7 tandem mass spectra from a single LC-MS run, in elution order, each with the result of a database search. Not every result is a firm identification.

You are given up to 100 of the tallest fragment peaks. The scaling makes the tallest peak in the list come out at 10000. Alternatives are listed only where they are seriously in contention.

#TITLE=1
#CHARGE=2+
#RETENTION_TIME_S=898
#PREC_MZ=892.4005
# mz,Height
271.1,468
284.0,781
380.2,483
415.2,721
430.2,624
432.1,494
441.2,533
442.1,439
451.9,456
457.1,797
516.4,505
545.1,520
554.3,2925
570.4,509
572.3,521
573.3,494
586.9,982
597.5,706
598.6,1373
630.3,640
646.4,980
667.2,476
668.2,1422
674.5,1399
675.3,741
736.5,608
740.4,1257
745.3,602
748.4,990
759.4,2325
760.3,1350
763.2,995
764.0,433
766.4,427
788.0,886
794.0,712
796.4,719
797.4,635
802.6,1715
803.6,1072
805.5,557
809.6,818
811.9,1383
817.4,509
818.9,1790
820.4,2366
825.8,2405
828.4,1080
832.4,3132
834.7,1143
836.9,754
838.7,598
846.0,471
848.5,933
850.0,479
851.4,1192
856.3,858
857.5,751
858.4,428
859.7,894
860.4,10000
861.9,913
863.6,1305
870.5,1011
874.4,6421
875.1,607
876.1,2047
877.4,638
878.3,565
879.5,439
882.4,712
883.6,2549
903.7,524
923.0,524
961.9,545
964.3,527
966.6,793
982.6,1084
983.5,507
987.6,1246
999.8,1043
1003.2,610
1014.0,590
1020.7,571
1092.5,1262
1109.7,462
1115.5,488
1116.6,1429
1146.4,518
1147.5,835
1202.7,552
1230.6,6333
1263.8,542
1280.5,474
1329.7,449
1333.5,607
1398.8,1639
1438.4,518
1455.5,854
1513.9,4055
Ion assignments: b9 at 1230.6; b12 at 1513.9; y5 at 554.3; prec-H2O^2+ at 883.6; b5 at 802.6; b11 at 1398.8; b8 at 1116.6; y6 at 668.2; b4 at 674.5; y10-H2O at 1092.5; b7 at 987.6; y9 at 982.6; b5 M+1 at 803.6; a4 at 646.4; b6 at 859.7; y13 at 1455.5; y4 at 457.1; b4 M+1 at 675.3; y9-H2O at 964.3; y9 M+1 at 983.5; y2 at 271.1
Best hit: (tmt)-VSEEQGQENPADHD - confident, 99%
Formula: C69[13C]4H111N20[15N]O31 | Theoretical neutral mass: 1782.7859 Da | Precursor error: +0.3 ppm | Matched intensity: 30% | Residues the ladder does not order: S2-E4, H13-D14

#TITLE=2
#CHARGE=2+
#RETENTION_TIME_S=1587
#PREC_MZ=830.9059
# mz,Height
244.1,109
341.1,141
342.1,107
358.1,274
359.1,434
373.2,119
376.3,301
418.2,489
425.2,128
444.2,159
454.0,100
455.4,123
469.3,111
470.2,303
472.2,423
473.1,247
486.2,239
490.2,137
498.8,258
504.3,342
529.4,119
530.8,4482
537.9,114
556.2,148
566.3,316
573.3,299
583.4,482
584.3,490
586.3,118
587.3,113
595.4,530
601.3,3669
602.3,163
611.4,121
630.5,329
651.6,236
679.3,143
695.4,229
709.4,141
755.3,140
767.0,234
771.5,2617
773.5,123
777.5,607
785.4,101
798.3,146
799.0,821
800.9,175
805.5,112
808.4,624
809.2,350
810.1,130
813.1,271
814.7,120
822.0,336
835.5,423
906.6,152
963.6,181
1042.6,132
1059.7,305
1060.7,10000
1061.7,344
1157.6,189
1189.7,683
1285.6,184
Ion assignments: y9 at 1060.7; y9^2+ at 530.8; b5 at 601.3; y10 at 1189.7; b8-H2O at 808.4; y10^2+ at 595.4; b5-NH3 at 584.3; b5-H2O at 583.4; b3 at 359.1; b4 at 472.2; y6 at 835.5; y9 M+1 at 1061.7; y3 at 504.3; prec-H2O^2+ at 822.0; y1 at 376.3; a5 at 573.3; y3-H2O at 486.2; y4 at 651.6; b5 M+1 at 602.3
Best hit: DQDLEPGAPSM(ox)GAK(tmt) - confident, 99%
Formula: C66[13C]4H114N17[15N]O26S | Theoretical neutral mass: 1659.7977 Da | Precursor error: -0.3 ppm | Matched intensity: 68% | Residues the ladder does not order: D1-D3, P6-A8, P9-S10, G12-A13

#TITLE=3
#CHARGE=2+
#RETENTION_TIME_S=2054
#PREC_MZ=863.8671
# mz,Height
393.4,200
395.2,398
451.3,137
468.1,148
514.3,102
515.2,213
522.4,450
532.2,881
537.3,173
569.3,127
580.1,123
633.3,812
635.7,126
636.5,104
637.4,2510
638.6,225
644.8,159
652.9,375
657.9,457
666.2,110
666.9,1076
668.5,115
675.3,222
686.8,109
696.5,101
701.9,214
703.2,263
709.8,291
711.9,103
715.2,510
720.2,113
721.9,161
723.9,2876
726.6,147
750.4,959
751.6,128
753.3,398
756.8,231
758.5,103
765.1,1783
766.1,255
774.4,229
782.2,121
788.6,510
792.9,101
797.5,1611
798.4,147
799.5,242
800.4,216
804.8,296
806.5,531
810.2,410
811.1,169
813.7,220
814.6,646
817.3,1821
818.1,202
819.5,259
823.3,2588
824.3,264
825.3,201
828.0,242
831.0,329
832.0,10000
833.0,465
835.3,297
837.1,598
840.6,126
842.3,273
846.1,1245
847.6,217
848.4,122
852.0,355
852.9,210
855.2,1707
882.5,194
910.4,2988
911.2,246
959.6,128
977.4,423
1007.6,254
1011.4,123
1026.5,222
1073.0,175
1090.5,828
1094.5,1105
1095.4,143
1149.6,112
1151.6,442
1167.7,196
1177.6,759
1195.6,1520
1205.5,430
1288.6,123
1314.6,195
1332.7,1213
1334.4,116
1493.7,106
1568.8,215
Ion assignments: b5 at 910.4; b10^2+ at 723.9; b3 at 637.4; y7 at 817.3; prec-H2O^2+ at 855.2; b11^2+ at 797.5; b8 at 1195.6; b9 at 1332.7; b7 at 1094.5; b9^2+ at 666.9; b4 at 750.4; y4 at 532.2; y9 at 1090.5; y5 at 633.3; b8-H2O at 1177.6; b2 at 522.4; y10 at 1205.5; y8 at 977.4; y3 at 395.2; y6-NH3 at 703.2; b6 at 1007.6; y4-NH3 at 515.2; b1 at 393.4; b7 M+1 at 1095.4; b4 M+1 at 751.6
Best hit: (tmt)-YEDIC(cam)PSTHNM(ox)D - confident, 99%
Formula: C68[13C]4H108N17[15N]O27S2 | Theoretical neutral mass: 1725.7177 Da | Precursor error: +1.1 ppm | Matched intensity: 45% | Residues the ladder does not order: none

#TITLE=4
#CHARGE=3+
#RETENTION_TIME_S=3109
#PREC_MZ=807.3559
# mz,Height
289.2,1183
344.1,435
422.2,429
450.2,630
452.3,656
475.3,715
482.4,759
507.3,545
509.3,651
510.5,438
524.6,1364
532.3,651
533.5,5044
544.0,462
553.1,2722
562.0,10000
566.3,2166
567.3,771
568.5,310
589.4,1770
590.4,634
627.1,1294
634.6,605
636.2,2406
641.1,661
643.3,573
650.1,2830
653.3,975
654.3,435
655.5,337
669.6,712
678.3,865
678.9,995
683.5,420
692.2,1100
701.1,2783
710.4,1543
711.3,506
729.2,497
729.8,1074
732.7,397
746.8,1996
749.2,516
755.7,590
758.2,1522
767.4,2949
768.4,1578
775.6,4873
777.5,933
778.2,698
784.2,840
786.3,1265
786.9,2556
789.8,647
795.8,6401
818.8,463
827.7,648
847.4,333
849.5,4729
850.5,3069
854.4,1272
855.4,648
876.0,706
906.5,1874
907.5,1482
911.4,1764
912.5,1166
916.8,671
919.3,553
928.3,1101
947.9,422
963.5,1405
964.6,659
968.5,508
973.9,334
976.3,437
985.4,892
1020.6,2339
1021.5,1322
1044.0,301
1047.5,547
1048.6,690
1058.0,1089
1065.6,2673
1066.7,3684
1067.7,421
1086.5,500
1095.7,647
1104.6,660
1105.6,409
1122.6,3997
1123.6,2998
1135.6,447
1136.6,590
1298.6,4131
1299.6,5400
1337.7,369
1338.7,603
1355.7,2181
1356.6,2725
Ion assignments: y14^2+ at 562.0; y13^2+ at 533.5; b6 at 849.5; b11 at 1298.6; y14 at 1122.6; b22^2+ at 1066.7; b6 M+1 at 850.5; y9 at 767.4; y16^2+ at 701.1; y13 at 1065.6; b9 at 1020.6; b12 at 1355.7; y6 at 566.3; b7 at 906.5; b4 at 589.4; y11 at 911.4; y9 M+1 at 768.4; y8 at 710.4; y18^2+ at 758.2; b8 at 963.5; b9 M+1 at 1021.5; y10 at 854.4; y19^2+ at 786.3; y3 at 289.2; y11 M+1 at 912.5; b19^2+ at 928.3; y7 at 653.3; y19-H2O^2+ at 777.5; b21^2+ at 985.4; b12^2+ at 678.3; b15^2+ at 784.2; y6 M+1 at 567.3; b2 at 475.3; b8 M+1 at 964.6; y4 at 452.3; y5 at 509.3; b3 at 532.3; y10 M+1 at 855.4; b4 M+1 at 590.4; y15^2+ at 643.3; y13-H2O at 1047.5; y12 at 968.5; y8 M+1 at 711.3; b10 at 1135.6; y7 M+1 at 654.3; b12-H2O at 1337.7
Best hit: (tmt)-NMGGPYGGGN(deam)YGPGGSGGSGGYGGR - fairly confident, 95%
Formula: C98[13C]4H147N30[15N]O36S | Theoretical neutral mass: 2419.0450 Da | Precursor error: +0.3 ppm | Matched intensity: 57% | Residues the ladder does not order: N1-M2, P5-Y6, G23-R25

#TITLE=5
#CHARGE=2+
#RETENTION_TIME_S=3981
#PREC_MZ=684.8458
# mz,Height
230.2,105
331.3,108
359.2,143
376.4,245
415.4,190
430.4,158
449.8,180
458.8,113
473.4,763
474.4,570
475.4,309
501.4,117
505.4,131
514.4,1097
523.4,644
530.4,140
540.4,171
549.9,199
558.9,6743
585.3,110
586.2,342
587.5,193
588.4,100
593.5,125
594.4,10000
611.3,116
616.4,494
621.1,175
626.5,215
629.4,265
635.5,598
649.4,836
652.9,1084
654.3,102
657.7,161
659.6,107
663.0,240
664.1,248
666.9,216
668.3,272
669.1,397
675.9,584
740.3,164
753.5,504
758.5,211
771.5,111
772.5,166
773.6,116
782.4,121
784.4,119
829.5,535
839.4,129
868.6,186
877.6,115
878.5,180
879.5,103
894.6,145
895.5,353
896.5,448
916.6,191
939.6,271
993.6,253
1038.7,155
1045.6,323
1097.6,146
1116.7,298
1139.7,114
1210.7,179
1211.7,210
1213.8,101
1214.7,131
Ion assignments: prec-H2O^2+ at 675.9; b6 at 829.5; b8 at 1045.6; b9 at 1116.7; b4 at 629.4; b5 at 758.5
Best hit: (tmt)-NSVVEASEAAY - fairly confident, 90%
Formula: C56[13C]4H94N13[15N]O22 | Theoretical neutral mass: 1367.6772 Da | Precursor error: -0.1 ppm | Matched intensity: 6% | Residues the ladder does not order: N1-V4, S7-E8, A10-Y11

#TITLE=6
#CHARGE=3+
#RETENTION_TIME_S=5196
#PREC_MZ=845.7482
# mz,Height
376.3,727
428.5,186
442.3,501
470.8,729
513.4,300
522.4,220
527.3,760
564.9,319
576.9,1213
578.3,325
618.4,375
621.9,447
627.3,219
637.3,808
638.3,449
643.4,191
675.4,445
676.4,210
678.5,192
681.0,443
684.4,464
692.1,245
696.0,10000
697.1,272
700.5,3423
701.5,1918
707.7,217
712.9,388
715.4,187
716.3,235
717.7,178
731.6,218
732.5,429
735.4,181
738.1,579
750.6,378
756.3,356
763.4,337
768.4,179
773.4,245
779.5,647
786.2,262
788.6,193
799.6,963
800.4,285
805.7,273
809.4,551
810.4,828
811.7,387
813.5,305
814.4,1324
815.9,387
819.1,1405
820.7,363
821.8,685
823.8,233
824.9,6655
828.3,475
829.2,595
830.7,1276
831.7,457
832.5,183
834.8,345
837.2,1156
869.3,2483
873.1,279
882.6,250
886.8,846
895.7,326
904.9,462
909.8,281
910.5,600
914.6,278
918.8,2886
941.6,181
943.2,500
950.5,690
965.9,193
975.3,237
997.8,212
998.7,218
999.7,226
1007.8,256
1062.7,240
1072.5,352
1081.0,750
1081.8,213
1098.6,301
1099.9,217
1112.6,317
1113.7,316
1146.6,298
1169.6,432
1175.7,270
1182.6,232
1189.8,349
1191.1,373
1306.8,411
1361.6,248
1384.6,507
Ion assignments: y4 at 700.5; b13^2+ at 918.8; b12^2+ at 869.3; y4 M+1 at 701.5; y5 at 799.6; b3 at 637.3; y1 at 376.3; b5 at 910.5; b3 M+1 at 638.3; y12^2+ at 813.5; y5 M+1 at 800.4; y6 at 914.6; y8 at 1175.7; b2 at 522.4
Best hit: (tmt)-YEDIC(cam)PS(fo)THNM(ox)DVPNIK(tmt) - leaning, 65% / (tmt)-YEDIC(cam)PST(fo)HNM(ox)DVPNIK(tmt) - doubtful, 20%

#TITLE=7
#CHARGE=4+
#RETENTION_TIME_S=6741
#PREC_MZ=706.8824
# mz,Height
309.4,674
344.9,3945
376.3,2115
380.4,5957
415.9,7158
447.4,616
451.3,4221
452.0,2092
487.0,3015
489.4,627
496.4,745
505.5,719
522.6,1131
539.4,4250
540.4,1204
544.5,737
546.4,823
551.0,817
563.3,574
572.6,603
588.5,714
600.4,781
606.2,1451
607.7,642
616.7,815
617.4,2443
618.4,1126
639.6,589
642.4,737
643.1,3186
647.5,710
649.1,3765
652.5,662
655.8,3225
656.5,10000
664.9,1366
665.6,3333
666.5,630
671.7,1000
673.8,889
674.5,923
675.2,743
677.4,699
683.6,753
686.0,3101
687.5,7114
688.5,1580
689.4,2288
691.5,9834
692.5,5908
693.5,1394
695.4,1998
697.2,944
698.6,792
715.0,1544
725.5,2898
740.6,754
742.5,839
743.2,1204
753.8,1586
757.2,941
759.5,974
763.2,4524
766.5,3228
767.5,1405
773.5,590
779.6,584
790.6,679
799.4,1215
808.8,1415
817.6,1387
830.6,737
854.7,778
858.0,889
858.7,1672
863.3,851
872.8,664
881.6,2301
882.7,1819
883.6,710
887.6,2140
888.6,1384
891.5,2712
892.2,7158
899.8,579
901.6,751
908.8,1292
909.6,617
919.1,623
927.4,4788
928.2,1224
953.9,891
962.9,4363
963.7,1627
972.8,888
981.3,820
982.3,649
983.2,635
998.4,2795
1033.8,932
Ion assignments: y4-H2O at 691.5; b20^3+ at 687.5; y15^2+ at 927.4; b23^3+ at 763.2; y16^2+ at 962.9; y2 at 539.4; b19^3+ at 649.1; y5 at 766.5; y17^2+ at 998.4; y14^2+ at 891.5; b5 at 617.4; y6 at 881.6; y1 at 376.3; b16^2+ at 808.8; y5 M+1 at 767.5; b18^2+ at 908.8; y2 M+1 at 540.4; b5 M+1 at 618.4; b14^2+ at 671.7; b7 at 759.5; y18^2+ at 1033.8; b17^2+ at 858.0; b19^2+ or b10 at 972.8; y13^2+ at 863.3; b4 at 546.4; b12^2+ at 551.0; b9 at 901.6; b8 at 830.6; y3 at 652.5; a3 at 447.4
Best hit: (tmt)-SSAAAAAAAAAGQIHHVTQN(deam)GGLYK(tmt) - fairly confident, 85%
Formula: C117[13C]8H200N34[15N]2O38 | Theoretical neutral mass: 2823.5033 Da | Precursor error: -1.0 ppm | Matched intensity: 37% | Residues the ladder does not order: S1-A4, Q13-I14

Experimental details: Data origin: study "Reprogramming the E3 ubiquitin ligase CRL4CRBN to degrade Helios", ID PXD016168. Material from Homo sapiens was analysed. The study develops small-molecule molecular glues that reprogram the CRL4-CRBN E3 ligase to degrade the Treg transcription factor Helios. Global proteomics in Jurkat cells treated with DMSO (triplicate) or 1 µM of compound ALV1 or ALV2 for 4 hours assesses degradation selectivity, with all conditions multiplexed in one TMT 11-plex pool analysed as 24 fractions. Sample details: run type: fraction series; strain: Jurkat; material: cells; health: T-cell acute lymphoblastic leukemia cell line; time: 4 hours; tmt channels: vehicle (DMSO) x3, ALV1 1 µM, ALV2 1 µM; fraction: 14. The sample was digested using trypsin. Acquisition: CID on Orbitrap Fusion Lumos. Fragment masses are of low resolution, good to about 0.5 m/z.